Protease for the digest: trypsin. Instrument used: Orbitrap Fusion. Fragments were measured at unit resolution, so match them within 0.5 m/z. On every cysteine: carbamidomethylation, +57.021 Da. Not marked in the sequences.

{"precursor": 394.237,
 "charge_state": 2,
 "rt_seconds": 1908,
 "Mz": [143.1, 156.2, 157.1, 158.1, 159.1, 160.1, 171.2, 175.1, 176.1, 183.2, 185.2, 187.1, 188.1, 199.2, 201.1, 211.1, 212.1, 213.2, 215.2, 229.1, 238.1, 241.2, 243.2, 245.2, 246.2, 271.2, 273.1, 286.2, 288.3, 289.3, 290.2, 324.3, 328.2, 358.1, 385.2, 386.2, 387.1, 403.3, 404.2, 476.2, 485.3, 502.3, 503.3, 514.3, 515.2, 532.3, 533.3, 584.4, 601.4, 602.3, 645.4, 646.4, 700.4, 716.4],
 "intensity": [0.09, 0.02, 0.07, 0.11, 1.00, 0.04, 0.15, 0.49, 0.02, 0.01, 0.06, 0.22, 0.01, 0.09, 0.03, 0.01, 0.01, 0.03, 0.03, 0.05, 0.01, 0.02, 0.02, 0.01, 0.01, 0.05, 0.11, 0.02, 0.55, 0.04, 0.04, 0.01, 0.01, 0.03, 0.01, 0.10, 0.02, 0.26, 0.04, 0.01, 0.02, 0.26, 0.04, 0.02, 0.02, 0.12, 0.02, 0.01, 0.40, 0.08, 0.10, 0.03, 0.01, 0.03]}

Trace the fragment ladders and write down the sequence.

The precursor sits at m/z 394.237 with charge 2+, so the neutral mass is 786.459 Da.

y ladder, read from the C-terminal end, beginning with water plus a proton (19.018):
y1 175.1: +156.1 = R
y2 290.2: +115.1 = D
y3 403.3: +113.1 = L/I
y4 502.3: +99.0 = V
y5 601.4: +99.1 = V
Subtracting the last y ion from MH+: 186.1 = a gap that fits W, or A + D, or E + G, or S + V (order open)

b ladder from the N-terminus, baseline proton = 1.007:
b(n) 187.1: +186.1 = a gap that fits W, or A + D, or E + G, or S + V (order open)
b(n) 286.2: +99.1 = V

The steps fix <gap 186.1>VVLDR, where a mass stands for residues that they leave open. Any L could be I.

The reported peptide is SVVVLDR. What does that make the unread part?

- SV: calculated 186.100, observed 186.1
Peptide mass: 786.460 Da (calculated).

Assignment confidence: firm, 99%
Annotated peaks: 157.1 -> y1-H2O | 158.1 -> y1-NH3 | 159.1 -> a2 | 175.1 -> y1 | 187.1 -> b2 | 273.1 -> y2-NH3 | 286.2 -> b3 | 290.2 -> y2 | 386.2 -> y3-NH3 | 387.1 -> y3-NH3 iso1 | 403.3 -> y3 | 404.2 -> y3 iso1 | 502.3 -> y4 | 503.3 -> y4 iso1 | 601.4 -> y5 | 602.3 -> y5 iso1